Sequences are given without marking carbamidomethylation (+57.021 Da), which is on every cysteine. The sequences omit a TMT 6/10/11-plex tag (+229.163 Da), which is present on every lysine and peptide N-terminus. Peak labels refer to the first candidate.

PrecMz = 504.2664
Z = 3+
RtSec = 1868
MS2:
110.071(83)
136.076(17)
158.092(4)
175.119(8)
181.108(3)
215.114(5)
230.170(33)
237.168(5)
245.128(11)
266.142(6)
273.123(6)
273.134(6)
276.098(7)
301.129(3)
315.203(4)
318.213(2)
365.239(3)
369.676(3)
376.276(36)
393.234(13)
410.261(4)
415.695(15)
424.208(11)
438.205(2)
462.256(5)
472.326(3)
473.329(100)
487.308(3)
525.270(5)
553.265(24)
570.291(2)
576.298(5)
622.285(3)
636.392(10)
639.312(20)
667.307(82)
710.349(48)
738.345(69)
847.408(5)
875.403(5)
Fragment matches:
ion	m/z
y1 +K	376.276
y2 +P	473.329
y2²⁺	237.168
y3 +Y	636.392
b1 +Y	393.234
b2 +C	553.265
b3 +N	667.307
b4 +A	738.345
b5 +H	875.403
b5²⁺	438.205
a1	365.239
a2	525.270
a3	639.312
a4	710.349
a5	847.408
HY-CO internal	273.134
HY internal	301.129
immonium H	110.071
immonium Y	136.076
intact tag	230.170
Matches:
1. YCNAHYPK, confident
Elemental formula: C63[13C]8H105N15[15N]2O17S | Explained intensity: 84% | Backbone bonds with an ion: 7 of 7 | Observed mass: 1509.777 Da | Termini: one end was not made by the enzyme | Residues whose order the peaks leave open: none

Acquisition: Species listed for the study: Homo sapiens and Mus musculus. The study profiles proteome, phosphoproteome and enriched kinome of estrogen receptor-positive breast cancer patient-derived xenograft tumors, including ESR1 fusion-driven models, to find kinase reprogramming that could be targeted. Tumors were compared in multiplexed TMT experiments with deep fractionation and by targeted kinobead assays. enzyme=trypsin. MS instrument: LTQ Orbitrap | fragmentation: HCD.